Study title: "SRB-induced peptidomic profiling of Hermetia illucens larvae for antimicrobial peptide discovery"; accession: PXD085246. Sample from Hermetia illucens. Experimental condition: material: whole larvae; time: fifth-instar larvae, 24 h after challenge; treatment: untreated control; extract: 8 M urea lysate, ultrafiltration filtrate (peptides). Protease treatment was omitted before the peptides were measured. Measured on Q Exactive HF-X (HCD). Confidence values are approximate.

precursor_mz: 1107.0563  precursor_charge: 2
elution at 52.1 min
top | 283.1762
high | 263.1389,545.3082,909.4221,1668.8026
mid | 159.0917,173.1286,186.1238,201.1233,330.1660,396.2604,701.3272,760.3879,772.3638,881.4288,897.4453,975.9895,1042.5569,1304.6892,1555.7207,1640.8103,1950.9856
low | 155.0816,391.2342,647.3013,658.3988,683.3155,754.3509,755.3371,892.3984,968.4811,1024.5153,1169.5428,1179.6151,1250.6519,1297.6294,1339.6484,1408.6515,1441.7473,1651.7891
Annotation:
mz,ion
263.1389,y2
391.2342,y3
545.3082,y5
658.3988,y6
1304.6892,y11
1441.7473,y12
201.1233,b2
330.1660,b3
701.3272,b6
772.3638,b7
909.4221,b8
1169.5428,b10
1297.6294,b11
1555.7207,b13
1668.8026,b14
1950.9856,b17
975.9895,b17(2+)
1024.5153,b18(2+)
683.3155,b6-H2O
754.3509,b7-H2O
755.3371,b7-NH3
892.3984,b8-NH3
1651.7891,b14-NH3
173.1286,a2
881.4288,a8
1640.8103,a14
155.0816,internal PG
186.1238,internal GK
283.1762,internal PGK
396.2604,internal LPGK
647.3013,internal PYKEE
760.3879,internal PYKEEL
159.0917,imm. W
Candidates: {"SLEWNAAHPYKEELPGKPF": "confident"}
Calculated mass: 2212.0953 Da | Error: +1.2 ppm | Explained intensity: 93%